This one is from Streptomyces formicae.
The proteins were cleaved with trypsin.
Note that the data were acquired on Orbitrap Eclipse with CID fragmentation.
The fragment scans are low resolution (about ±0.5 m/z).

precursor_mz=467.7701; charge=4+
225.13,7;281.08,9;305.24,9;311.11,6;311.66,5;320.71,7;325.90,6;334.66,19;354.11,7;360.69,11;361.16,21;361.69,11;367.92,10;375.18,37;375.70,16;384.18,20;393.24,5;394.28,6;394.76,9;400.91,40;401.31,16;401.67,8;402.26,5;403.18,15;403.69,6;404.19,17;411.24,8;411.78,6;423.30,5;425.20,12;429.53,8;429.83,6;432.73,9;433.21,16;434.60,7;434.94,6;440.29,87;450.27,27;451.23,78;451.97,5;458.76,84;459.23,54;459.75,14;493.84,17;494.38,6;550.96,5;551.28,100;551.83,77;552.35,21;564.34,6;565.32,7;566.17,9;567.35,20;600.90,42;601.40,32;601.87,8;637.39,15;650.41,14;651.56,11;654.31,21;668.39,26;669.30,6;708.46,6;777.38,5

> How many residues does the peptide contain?
The peptide has 10 residues.

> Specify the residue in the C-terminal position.
K = lysine.

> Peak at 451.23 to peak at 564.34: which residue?
The gap is 113.11, which matches leucine or isoleucine (L/I), residue mass 113.08.

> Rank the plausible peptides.
[+304.2071]-DFTVDWVHLK[+304.2071] (confidence 0.99)

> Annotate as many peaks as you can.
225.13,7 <n/a>;281.08,9 <n/a>;305.24,9 <n/a>;311.11,6 <n/a>;311.66,5 <n/a>;320.71,7 <n/a>;325.90,6 <n/a>;334.66,19 <n/a>;354.11,7 <n/a>;360.69,11 <n/a>;361.16,21 <n/a>;361.69,11 <n/a>;367.92,10 <n/a>;375.18,37 <n/a>;375.70,16 <n/a>;384.18,20 <n/a>;393.24,5 <n/a>;394.28,6 <n/a>;394.76,9 <n/a>;400.91,40 <y4²⁺ or y7³⁺>;401.31,16 <n/a>;401.67,8 <n/a>;402.26,5 <n/a>;403.18,15 <n/a>;403.69,6 <n/a>;404.19,17 <n/a>;411.24,8 <n/a>;411.78,6 <n/a>;423.30,5 <n/a>;425.20,12 <n/a>;429.53,8 <n/a>;429.83,6 <n/a>;432.73,9 <n/a>;433.21,16 <n/a>;434.60,7 <n/a>;434.94,6 <n/a>;440.29,87 <n/a>;450.27,27 <n/a>;451.23,78 <y1>;451.97,5 <n/a>;458.76,84 <n/a>;459.23,54 <n/a>;459.75,14 <n/a>;493.84,17 <y5²⁺>;494.38,6 <n/a>;550.96,5 <n/a>;551.28,100 <y6²⁺>;551.83,77 <n/a>;552.35,21 <n/a>;564.34,6 <y2>;565.32,7 <n/a>;566.17,9 <n/a>;567.35,20 <b2>;600.90,42 <y7²⁺>;601.40,32 <n/a>;601.87,8 <n/a>;637.39,15 <n/a>;650.41,14 <b3-H2O>;651.56,11 <n/a>;654.31,21 <n/a>;668.39,26 <b3>;669.30,6 <b3 iso1>;708.46,6 <n/a>;777.38,5 <n/a>

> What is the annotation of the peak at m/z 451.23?
m/z 451.23 is identified as y1, representing the last residue (K), charge 1+.

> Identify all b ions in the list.
b2 and b3.